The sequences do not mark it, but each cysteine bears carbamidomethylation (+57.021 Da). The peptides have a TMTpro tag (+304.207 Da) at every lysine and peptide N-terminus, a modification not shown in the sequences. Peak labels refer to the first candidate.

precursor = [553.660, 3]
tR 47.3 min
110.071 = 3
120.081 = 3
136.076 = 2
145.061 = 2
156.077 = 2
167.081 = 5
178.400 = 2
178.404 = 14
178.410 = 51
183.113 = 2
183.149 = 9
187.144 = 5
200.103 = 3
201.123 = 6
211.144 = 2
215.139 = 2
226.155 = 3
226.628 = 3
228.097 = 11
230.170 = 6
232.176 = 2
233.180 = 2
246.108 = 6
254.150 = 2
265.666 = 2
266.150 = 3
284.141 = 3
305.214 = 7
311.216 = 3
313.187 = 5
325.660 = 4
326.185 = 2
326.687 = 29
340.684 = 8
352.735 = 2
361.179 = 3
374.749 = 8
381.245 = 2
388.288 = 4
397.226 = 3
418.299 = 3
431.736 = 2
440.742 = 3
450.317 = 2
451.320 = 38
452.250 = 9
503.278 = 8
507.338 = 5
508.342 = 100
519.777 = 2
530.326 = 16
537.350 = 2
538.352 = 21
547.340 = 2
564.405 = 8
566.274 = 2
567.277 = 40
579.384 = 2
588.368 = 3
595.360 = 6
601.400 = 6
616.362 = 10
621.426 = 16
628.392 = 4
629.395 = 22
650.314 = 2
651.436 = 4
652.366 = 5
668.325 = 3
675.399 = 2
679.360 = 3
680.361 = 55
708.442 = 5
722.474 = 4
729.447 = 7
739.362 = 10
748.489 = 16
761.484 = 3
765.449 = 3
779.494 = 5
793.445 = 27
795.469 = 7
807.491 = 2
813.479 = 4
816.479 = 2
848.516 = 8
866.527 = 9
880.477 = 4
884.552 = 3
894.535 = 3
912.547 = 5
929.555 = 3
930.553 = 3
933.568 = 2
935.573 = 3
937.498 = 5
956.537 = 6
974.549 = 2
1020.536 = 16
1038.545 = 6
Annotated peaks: 451.320 y1+ +K, 508.342 y2+ +G, 621.426 y3+ +L, 311.216 y3++, 722.474 y4+ +T, 779.494 y5+ +G, 866.527 y6+ +S, 452.250 b1+ +M(+15.99), 567.277 b2+ +D, 680.361 b3+ +I, 793.445 b4+ +I, 880.477 b5+ +S, 937.498 b6+ +G, 1038.545 b7+ +T, 352.735 y4-H2O++, 761.484 y5-H2O+, 381.245 y5-H2O++, 848.516 y6-H2O+, 595.360 y9-H2O++, 503.278 b2-CH4SO+, 616.362 b3-CH4SO+, 729.447 b4-CH4SO+, 816.479 b5-CH4SO+, 974.549 b7-CH4SO+, 1020.536 b7-H2O+, 652.366 a3+, 765.449 a4+, 145.061 internal-SG, 183.113 internal-IS-H2O, 187.144 internal-TL-CO, 201.123 internal-IS, 215.139 internal-TL, 228.097 internal-SGT-H2O, 246.108 internal-SGT, 305.214 intact tag
Top candidate: M(+15.99)DIISGTLGK [99%]
Modifications: oxidation on M1 | Formula: C60[13C]14H129N13[15N]4O22S | Calculated monoisotopic mass: 1657.9570 Da | Explained intensity: 54% | Bond coverage: 9 of 9 | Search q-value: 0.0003 | Species: Homo sapiens | Observed mass: 1657.958 Da

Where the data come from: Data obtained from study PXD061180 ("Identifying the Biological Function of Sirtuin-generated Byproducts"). Source organism: Homo sapiens. Sample details: strain: HCT116; material: cell lysate; extract: soluble fraction after 48-58 °C heat gradient; multiplexed treatments: water control, O-acetyl-ADP-ribose, ADP-ribose, nicotinamide, NAD, AMP (1 mM each). Digestion of the proteins employed trypsin. Fragmentation: HCD; instrument: Orbitrap Fusion Lumos.